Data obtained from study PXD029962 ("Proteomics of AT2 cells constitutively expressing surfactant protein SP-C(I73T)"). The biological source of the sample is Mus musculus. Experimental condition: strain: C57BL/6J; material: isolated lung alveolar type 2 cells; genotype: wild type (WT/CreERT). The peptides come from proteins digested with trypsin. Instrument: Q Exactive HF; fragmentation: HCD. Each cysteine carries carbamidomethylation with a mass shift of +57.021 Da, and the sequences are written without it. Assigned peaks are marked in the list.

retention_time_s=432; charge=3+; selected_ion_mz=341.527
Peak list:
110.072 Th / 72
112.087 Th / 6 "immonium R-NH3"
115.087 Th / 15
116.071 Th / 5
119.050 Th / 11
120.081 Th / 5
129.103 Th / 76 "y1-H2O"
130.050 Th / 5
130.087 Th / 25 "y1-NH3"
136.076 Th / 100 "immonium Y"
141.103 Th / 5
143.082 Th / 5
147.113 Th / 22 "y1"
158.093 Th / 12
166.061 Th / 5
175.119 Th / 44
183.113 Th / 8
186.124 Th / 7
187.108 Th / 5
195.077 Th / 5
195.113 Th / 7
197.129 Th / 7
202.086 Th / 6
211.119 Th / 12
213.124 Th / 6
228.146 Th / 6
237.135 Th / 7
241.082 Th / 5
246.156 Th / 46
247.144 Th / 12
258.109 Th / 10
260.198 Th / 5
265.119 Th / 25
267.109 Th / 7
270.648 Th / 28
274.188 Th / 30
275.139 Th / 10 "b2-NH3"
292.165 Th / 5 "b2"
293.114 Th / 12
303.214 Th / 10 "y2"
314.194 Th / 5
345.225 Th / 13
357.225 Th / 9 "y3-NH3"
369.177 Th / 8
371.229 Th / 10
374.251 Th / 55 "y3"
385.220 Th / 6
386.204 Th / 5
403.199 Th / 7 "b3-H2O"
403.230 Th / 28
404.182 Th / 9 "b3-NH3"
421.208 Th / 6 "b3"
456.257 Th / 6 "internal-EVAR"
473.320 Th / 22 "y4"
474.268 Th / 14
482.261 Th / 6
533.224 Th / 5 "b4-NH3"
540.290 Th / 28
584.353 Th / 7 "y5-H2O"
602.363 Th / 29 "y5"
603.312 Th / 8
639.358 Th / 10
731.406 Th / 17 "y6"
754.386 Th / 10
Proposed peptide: KYEEVARK
Posterior probability: 99%
PTMs: none; Formula: C45H75N13O14; Intensity explained: 42%; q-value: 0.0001; Neutral mass: 1021.559 Da; Residues the ladder does not order: K1-Y2
Probably co-isolated: KAADVHEVR (3+), giving 175.12 y1; 274.19 y2; 386.20 b4; 403.23 y3; 540.29 y4; 639.36 y5; 754.39 y6